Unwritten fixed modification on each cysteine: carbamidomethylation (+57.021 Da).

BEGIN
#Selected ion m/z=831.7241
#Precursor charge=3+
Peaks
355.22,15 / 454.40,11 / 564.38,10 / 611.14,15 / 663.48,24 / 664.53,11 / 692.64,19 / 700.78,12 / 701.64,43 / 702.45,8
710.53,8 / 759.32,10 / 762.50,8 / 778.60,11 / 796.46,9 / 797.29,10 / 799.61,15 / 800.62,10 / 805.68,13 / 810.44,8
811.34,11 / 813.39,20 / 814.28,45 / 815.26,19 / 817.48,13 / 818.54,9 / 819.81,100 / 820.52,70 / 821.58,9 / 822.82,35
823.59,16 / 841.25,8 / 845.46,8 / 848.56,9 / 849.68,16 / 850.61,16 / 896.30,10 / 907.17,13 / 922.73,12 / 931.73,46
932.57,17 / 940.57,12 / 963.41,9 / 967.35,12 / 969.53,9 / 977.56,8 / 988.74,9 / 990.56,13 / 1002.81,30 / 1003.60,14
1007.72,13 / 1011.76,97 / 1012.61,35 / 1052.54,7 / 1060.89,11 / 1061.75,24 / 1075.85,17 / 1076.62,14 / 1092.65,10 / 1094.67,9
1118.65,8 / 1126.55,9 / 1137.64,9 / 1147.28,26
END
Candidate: EAGDVCYTDVYKDGTGVVEFLR
Assignment confidence: 99%
Runners-up: none
Molecular formula: C109H165N27O38S
Monoisotopic mass: 2492.1530 Da
Precursor mass error: -1.0 ppm
Explained intensity: 41%
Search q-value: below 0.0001
Neutral mass: 2492.150 Da
Peak identities: 454.40 is b5-H2O, 564.38 is y4, 611.14 is y11++, 663.48 is y5, 664.53 is y5 isotope, 692.64 is y12++ or b12-H2O++, 701.64 is b12++, 762.50 is y6, 799.61 is y14++, 819.81 is y7, 841.25 is y15-H2O++, 931.73 is y16++, 1002.81 is y17-H2O++, 1011.76 is y17++ or b9, 1092.65 is y10 or b10-H2O, 1118.65 is y19++, 1147.28 is y20++

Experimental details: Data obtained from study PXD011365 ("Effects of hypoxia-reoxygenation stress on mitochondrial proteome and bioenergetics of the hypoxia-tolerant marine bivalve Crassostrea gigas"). The analysed material came from Magallana gigas. The sample: material: gill mitochondria; extract: phosphoprotein-enriched mitochondrial proteins. Protease for the digest: trypsin. Low-resolution MS/MS; allow 0.5 m/z on fragment masses.